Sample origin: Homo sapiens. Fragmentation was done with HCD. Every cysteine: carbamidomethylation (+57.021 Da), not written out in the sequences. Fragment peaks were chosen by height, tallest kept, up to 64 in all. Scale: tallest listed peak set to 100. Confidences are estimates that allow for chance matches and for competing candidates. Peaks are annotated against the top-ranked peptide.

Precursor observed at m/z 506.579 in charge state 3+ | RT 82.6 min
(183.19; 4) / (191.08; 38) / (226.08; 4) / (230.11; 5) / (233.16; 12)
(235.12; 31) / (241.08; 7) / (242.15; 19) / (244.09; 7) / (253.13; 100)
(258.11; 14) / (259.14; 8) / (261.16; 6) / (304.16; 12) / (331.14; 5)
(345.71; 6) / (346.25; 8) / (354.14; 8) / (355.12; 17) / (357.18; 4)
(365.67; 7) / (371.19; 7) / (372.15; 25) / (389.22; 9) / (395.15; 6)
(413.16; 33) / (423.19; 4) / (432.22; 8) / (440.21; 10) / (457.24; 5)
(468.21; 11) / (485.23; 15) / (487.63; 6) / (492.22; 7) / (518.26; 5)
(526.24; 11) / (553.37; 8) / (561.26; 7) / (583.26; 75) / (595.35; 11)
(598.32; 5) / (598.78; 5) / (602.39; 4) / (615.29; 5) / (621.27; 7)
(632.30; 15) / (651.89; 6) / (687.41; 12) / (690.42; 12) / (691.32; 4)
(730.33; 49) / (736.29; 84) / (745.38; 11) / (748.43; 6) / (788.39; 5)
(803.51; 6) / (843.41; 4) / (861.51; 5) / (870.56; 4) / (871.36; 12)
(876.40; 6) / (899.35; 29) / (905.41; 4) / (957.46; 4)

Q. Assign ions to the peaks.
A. 191.08: b1 | 226.08: internal EN-18 | 230.11: internal QE-28 | 233.16: internal IF-28 | 235.12: y2-18 | 242.15: internal IQ | 244.09: internal EN | 253.13: y2 | 258.11: internal QE | 261.16: internal IF | 304.16: b2 | 331.14: internal GIC | 354.14: internal QEN-18 | 357.18: internal ENI | 365.67: y6^2 | 371.19: internal IQE | 372.15: internal QEN | 395.15: y3-18 | 413.16: y3 | 432.22: b3 | 485.23: internal IQEN | 526.24: y4 | 561.26: b4 | 583.26: y5 | 598.78: y10-18^2 | 730.33: y6 | 788.39: b6 | 843.41: y7 | 957.46: y8

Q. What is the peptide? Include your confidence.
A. (+43.01)-FIQENIFGICPH (confidence 0.99)

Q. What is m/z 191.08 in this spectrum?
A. m/z 191.08 is identified as b1, representing the first residue (F), charge 1+.